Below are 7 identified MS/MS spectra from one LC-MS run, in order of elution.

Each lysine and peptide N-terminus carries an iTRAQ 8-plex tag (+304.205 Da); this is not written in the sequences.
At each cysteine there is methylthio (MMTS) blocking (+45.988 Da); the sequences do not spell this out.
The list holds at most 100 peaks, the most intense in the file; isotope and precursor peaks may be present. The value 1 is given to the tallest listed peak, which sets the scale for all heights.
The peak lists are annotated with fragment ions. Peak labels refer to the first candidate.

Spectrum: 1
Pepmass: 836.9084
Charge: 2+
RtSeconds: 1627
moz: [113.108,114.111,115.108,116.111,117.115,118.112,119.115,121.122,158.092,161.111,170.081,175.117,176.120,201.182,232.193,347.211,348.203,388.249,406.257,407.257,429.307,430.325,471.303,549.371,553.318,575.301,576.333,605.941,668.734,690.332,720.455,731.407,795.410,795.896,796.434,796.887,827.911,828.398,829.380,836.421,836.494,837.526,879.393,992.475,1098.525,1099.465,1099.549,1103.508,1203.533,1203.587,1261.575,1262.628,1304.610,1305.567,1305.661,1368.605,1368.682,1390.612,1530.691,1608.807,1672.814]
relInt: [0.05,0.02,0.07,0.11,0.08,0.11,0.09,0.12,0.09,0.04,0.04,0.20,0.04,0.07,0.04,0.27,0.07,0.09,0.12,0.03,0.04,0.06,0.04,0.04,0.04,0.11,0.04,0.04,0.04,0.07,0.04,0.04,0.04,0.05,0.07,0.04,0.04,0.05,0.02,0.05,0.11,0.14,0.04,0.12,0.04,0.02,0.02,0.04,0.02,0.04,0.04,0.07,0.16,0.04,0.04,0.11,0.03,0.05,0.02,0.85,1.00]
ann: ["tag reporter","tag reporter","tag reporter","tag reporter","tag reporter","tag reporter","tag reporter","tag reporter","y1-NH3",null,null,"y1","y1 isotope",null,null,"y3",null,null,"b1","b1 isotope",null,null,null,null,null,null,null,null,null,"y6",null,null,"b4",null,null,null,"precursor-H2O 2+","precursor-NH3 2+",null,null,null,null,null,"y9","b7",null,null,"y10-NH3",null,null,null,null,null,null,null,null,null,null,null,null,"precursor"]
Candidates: {"TM[Oxidation]QNTSDLDTAR": "99%"}

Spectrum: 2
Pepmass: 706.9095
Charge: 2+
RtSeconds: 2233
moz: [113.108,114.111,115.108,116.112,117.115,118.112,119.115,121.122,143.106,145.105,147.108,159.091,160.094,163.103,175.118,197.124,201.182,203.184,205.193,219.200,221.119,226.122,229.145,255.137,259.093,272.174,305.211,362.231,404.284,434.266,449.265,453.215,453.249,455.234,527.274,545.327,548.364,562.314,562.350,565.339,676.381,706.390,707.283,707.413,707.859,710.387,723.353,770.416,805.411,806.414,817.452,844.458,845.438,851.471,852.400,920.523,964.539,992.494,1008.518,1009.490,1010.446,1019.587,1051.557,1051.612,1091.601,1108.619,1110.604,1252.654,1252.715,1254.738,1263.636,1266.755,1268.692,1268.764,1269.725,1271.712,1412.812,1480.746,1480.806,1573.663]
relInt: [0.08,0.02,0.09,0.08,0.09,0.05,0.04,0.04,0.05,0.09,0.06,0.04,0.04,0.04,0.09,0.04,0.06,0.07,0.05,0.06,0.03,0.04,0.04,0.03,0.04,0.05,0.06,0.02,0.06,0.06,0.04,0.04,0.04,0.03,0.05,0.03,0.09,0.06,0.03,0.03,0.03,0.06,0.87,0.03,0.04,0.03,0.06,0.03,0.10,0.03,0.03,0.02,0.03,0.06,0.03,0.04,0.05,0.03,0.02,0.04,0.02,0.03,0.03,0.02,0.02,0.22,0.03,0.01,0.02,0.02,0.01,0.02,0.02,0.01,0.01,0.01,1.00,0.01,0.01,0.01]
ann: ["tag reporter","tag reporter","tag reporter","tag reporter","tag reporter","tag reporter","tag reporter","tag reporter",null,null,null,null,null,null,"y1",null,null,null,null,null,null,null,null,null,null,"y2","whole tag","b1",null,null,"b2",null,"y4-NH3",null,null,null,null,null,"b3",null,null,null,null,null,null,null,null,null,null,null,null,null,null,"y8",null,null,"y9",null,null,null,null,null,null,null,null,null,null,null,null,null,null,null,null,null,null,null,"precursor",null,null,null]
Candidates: {"GSLPANVPTPR": "90%"}

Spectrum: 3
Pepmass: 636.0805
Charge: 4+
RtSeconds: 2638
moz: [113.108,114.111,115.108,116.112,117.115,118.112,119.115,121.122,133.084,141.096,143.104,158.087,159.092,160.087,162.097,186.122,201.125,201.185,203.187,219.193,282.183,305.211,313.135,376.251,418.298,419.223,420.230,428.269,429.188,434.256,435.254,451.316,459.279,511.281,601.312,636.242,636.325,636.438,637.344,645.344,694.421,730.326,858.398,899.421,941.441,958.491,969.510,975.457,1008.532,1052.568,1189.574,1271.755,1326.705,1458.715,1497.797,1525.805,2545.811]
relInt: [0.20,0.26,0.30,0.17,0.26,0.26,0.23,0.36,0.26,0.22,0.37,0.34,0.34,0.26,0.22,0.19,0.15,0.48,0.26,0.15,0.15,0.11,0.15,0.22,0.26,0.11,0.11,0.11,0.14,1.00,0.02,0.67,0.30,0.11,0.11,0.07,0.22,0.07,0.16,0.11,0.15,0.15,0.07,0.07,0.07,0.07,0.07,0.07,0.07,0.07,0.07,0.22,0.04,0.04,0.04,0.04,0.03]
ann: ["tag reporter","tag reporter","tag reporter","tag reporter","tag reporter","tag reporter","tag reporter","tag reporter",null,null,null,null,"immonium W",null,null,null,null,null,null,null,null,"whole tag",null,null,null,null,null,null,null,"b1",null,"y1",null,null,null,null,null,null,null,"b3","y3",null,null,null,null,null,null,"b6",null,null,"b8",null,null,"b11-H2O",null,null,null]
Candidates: {"EPNSENVDISSGGGVTGWK": "90%"}

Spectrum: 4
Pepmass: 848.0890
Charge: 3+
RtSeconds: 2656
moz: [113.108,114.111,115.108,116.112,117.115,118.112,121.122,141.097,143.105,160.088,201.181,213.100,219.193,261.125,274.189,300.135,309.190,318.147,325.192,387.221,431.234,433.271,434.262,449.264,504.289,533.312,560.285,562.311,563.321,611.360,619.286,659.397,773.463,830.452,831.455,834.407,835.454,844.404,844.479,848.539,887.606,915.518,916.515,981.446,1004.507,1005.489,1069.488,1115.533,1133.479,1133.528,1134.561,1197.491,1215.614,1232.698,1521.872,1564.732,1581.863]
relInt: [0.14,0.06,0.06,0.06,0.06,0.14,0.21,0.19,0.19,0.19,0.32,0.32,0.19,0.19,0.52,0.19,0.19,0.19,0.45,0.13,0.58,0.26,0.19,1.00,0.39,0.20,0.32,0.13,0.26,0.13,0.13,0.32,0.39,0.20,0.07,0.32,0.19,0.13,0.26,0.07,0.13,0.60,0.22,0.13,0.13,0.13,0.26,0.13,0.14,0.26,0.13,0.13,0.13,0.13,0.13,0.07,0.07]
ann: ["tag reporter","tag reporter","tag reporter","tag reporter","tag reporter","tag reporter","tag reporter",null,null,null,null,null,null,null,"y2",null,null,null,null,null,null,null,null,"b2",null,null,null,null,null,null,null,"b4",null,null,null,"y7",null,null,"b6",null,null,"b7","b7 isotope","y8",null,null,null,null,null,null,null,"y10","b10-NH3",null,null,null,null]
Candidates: {"GSPLNAAPYGIESM[Oxidation]SQDTEVR": "90%"}

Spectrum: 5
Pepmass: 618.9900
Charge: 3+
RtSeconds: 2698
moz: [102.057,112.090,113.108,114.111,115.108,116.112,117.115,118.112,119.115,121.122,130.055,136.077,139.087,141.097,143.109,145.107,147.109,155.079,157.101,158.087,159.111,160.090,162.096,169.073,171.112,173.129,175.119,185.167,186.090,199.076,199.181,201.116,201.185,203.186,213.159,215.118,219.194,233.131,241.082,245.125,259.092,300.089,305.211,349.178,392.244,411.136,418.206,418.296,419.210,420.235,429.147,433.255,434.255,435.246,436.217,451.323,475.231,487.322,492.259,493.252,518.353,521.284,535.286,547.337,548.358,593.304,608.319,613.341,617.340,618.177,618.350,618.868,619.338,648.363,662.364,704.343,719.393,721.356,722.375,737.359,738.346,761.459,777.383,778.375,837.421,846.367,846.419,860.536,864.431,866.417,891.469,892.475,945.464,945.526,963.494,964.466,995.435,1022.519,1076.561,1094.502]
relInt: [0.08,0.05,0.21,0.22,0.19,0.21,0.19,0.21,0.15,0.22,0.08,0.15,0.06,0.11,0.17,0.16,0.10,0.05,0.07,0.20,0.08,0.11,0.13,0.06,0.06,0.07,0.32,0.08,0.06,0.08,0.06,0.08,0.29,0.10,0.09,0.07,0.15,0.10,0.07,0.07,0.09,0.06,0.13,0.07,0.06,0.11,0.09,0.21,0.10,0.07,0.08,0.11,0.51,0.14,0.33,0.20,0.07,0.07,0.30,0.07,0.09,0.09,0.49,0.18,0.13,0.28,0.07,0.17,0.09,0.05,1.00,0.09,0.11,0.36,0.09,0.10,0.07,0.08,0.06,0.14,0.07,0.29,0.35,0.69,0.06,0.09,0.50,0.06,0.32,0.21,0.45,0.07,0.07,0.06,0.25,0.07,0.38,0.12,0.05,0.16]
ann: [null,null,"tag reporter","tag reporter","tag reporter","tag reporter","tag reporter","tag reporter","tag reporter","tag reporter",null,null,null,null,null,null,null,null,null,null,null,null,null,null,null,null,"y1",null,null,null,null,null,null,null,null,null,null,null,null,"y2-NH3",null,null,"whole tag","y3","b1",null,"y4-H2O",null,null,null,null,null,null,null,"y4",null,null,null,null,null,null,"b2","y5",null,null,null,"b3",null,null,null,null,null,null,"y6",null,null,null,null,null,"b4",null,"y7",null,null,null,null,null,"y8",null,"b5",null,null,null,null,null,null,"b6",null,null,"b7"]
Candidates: {"SESEEEVLLVSSSR": "99%"}

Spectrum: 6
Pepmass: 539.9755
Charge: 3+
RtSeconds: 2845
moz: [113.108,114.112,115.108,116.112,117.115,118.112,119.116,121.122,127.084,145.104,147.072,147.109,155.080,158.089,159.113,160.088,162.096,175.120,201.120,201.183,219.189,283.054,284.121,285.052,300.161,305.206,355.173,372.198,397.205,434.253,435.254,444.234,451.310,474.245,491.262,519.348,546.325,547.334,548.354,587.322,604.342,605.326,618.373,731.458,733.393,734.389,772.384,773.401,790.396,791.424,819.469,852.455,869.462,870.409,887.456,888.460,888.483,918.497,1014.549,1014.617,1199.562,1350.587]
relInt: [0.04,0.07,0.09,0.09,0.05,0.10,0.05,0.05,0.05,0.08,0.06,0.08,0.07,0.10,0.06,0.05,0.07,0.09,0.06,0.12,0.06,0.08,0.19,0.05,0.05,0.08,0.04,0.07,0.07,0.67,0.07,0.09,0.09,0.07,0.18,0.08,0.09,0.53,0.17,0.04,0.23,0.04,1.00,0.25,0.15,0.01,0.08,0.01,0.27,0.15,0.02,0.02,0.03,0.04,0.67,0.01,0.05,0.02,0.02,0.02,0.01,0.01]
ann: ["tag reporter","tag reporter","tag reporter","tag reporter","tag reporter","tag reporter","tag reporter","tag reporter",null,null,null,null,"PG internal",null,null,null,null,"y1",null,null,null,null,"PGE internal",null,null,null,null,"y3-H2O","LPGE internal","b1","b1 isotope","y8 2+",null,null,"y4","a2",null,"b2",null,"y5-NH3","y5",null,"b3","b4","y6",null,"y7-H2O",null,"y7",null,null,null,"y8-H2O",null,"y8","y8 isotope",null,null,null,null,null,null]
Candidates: {"ELALPGELTQSR": "99%"}

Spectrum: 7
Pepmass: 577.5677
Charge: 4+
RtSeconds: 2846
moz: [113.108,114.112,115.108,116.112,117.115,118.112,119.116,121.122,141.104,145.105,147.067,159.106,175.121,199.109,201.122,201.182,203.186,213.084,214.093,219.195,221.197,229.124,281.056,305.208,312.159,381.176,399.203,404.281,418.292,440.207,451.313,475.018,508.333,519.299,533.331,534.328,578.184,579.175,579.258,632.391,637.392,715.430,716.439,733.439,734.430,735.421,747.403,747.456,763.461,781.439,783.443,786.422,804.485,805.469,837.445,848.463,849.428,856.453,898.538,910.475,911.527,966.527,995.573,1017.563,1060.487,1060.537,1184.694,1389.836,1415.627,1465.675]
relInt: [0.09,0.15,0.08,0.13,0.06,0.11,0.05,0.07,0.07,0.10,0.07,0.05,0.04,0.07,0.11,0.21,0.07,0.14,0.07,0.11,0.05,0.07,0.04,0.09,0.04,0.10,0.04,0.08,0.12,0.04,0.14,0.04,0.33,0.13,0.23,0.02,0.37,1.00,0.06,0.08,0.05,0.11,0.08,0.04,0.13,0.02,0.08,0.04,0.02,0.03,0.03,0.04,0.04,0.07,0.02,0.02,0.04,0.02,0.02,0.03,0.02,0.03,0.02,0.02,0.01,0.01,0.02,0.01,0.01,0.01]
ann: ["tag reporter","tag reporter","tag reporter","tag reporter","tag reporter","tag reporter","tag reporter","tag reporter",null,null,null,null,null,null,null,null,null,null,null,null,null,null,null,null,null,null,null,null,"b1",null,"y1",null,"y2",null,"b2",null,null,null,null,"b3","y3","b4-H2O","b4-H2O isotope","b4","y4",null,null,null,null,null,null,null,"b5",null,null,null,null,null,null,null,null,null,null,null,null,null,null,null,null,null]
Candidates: {"IDVTAPDVSIEEPEGK": "99%"}

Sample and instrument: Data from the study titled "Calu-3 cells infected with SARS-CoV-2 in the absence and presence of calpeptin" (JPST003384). The biological material was derived from Homo sapiens. Sample details: strain: Calu-3; material: cells. Digestion protease: trypsin. The mass spectrometer used for acquisition was TripleTOF 5600.